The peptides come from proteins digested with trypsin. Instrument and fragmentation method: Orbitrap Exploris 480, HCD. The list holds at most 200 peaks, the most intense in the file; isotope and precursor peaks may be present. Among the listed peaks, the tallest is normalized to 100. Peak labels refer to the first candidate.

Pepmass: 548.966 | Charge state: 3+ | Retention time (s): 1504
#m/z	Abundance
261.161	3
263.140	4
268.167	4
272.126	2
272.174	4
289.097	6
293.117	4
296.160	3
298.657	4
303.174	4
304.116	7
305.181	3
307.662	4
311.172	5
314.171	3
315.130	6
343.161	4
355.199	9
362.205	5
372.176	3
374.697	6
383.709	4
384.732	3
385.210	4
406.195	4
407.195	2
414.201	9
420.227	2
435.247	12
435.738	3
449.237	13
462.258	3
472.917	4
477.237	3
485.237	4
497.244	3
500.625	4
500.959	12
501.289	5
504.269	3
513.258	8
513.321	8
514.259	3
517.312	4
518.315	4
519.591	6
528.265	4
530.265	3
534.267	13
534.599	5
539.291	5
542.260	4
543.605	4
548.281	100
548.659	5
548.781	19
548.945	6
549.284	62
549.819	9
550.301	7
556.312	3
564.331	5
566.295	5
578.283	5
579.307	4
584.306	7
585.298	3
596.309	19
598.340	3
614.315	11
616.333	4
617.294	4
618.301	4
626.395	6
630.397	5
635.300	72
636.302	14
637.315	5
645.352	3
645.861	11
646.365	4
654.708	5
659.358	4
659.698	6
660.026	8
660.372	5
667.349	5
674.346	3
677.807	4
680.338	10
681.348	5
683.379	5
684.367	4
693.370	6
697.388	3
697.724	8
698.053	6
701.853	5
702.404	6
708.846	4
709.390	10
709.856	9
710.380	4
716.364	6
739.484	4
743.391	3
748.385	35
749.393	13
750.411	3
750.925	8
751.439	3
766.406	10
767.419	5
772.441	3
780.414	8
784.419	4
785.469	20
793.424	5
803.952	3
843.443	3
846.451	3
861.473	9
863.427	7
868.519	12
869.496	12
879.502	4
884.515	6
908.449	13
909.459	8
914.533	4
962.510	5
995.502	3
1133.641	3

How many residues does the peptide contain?
The peptide is 18 residues long.

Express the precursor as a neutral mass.
Evaluating 3 × (m/z − 1.00728) gives 1643.876 Da.

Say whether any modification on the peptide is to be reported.
Nope.

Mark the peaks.
305.181 [y3], 362.205 [y4], 449.237 [y5], 578.283 [y6], 635.300 [y7], 748.385 [y8], 374.697 [y8++], 861.473 [y9], 962.510 [y10], 645.861 [y14++], 268.167 [b3], 355.199 [b4], 513.258 [b6], 584.306 [b7], 683.379 [b8], 784.419 [b9], 617.294 [y7-H2O], 566.295 [b7-H2O], 766.406 [b9-H2O], 879.502 [b10-H2O], 556.312 [a7], 272.126 [internal PSS], 343.161 [internal APSS], 414.201 [internal PSSAA], 514.259 [b6 isotope], 636.302 [y7 isotope], 646.365 [y14++ isotope], 749.393 [y8 isotope]

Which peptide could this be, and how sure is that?
VAPSSAAVTILGESGTGK
Probability correct: 0.99

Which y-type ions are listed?
y3, y4, y5, y6, y7, y8, y9, y10 and y14.